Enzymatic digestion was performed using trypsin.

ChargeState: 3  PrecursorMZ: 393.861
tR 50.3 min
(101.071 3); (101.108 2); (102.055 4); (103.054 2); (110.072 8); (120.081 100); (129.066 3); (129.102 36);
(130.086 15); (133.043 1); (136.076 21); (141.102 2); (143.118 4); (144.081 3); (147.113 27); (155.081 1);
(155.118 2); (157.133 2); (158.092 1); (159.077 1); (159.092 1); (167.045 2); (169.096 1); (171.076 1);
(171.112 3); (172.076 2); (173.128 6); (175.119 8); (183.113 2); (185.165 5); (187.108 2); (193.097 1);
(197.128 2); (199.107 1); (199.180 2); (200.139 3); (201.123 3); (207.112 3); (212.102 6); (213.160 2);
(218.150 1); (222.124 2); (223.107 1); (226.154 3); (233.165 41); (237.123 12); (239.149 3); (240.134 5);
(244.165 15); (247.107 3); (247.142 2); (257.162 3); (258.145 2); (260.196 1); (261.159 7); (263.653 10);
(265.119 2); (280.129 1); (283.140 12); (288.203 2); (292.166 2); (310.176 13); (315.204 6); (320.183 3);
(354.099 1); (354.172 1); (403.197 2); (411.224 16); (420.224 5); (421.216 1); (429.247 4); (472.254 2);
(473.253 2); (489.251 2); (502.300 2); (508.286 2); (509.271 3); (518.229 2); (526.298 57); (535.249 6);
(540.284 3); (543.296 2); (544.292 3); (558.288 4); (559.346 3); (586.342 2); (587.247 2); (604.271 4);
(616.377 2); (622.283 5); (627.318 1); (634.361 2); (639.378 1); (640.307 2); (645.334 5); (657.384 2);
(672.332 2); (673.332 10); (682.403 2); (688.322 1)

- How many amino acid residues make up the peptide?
  9 residues in total.

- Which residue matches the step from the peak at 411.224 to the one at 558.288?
  Delta = 147.064; match: phenylalanine (F) (residue mass 147.068).

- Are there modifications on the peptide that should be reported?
  Nope.

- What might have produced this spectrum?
  KQYDSFTYK
Conf.: 0.99

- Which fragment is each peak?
  147.11 y1; 310.18 y2; 411.22 y3; 558.29 y4; 257.16 b2; 420.22 b3; 535.25 b4; 622.28 b5; 129.10 y1-H2O; 130.09 y1-NH3; 292.17 y2-H2O; 540.28 y4-H2O; 627.32 y5-H2O; 239.15 b2-H2O; 240.13 b2-NH3; 120.08 b2-H2O²⁺; 403.20 b3-NH3; 518.23 b4-NH3; 604.27 b5-H2O; 101.11 a1; 101.07 imm. Q; 136.08 imm. Y
Probably mixed in: FLPNAPK, charge 2, m/z 393.73; its peaks: 244.17 y2; 261.16 b2; 315.20 y3; 429.25 y4; 472.25 b4; 526.30 y5; 543.30 b5; 639.38 y6